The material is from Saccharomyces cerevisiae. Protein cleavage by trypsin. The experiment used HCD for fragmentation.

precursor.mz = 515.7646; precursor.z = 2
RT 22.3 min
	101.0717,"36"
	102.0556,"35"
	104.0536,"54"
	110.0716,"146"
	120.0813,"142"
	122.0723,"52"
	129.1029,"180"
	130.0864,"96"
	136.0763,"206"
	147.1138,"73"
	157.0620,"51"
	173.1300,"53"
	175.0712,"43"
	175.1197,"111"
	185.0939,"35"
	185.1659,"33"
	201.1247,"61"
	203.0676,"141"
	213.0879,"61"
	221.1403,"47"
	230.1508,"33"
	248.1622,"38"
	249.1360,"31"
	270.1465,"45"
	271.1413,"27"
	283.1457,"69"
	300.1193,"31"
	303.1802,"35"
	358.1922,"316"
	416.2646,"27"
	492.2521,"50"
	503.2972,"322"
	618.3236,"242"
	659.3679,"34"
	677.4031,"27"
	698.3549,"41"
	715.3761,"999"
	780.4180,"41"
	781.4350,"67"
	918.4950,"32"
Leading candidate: SDIPDSIQR
Reliability: near certain, 99%
Runners-up: none
Modified residues: none; Molecular formula: C42H71N13O17; Theoretical neutral mass: 1029.5091 Da; Share of listed intensity explained: 61%; Cleavages seen: 7 of 8; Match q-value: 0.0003; Organism: Saccharomyces cerevisiae; Precursor neutral mass: 1029.515 Da; Order not fixed by the main ion series: S1-D2
Annotation:
	101.0717,"36" "immonium Q"
	102.0556,"35" "?"
	104.0536,"54" "?"
	110.0716,"146" "?"
	120.0813,"142" "?"
	122.0723,"52" "?"
	129.1029,"180" "?"
	130.0864,"96" "?"
	136.0763,"206" "?"
	147.1138,"73" "?"
	157.0620,"51" "?"
	173.1300,"53" "internal-SI-CO"
	175.0712,"43" "a2"
	175.1197,"111" "y1"
	185.0939,"35" "internal-PD-CO"
	185.1659,"33" "?"
	201.1247,"61" "internal-SI"
	203.0676,"141" "b2"
	213.0879,"61" "internal-PD"
	221.1403,"47" "?"
	230.1508,"33" "?"
	248.1622,"38" "?"
	249.1360,"31" "?"
	270.1465,"45" "?"
	271.1413,"27" "?"
	283.1457,"69" "?"
	300.1193,"31" "internal-PDS"
	303.1802,"35" "y2"
	358.1922,"316" "y6²⁺"
	416.2646,"27" "y3"
	492.2521,"50" "?"
	503.2972,"322" "y4"
	618.3236,"242" "y5"
	659.3679,"34" "?"
	677.4031,"27" "?"
	698.3549,"41" "y6-NH3"
	715.3761,"999" "y6"
	780.4180,"41" "?"
	781.4350,"67" "?"
	918.4950,"32" "?"